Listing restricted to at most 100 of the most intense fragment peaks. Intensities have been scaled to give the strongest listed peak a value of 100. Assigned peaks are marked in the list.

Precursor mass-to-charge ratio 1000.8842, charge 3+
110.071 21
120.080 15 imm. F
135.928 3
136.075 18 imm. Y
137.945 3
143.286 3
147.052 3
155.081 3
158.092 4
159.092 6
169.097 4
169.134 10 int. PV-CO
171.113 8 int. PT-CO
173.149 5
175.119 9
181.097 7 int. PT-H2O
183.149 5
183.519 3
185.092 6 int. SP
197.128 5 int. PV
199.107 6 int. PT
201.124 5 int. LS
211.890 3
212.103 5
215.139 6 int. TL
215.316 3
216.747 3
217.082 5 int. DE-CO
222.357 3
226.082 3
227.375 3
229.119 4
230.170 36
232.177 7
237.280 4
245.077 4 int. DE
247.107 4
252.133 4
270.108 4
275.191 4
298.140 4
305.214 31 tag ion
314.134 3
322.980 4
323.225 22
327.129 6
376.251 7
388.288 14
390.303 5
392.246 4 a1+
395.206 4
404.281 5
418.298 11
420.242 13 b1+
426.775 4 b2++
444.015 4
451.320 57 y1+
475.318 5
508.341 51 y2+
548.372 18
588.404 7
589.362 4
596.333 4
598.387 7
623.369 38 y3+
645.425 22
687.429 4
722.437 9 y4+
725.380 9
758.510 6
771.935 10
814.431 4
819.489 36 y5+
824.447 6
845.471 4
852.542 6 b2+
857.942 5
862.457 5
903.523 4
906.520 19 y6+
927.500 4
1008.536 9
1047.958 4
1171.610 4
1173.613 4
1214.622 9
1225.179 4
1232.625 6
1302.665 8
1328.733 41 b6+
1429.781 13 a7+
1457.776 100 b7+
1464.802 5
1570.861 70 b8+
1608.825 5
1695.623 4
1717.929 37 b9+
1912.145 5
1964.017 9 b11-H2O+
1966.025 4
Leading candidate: (tmtpro)-DK(tmtpro)PTYDEIFYTLSPVN(deam)GK(tmtpro) 0.99
Molecular formula: C120[13C]21H217N23[15N]6O41
Error: -0.2 ppm
Bond coverage: 12 of 17
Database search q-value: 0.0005
Taxon: Mus musculus
Order not fixed by the main ion series: P3-D6, Y10-L12

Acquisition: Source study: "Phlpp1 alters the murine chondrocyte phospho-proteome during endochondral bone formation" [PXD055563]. The sample analysed here came from Mus musculus. The protease used was trypsin. Instrument used: Orbitrap Fusion Lumos.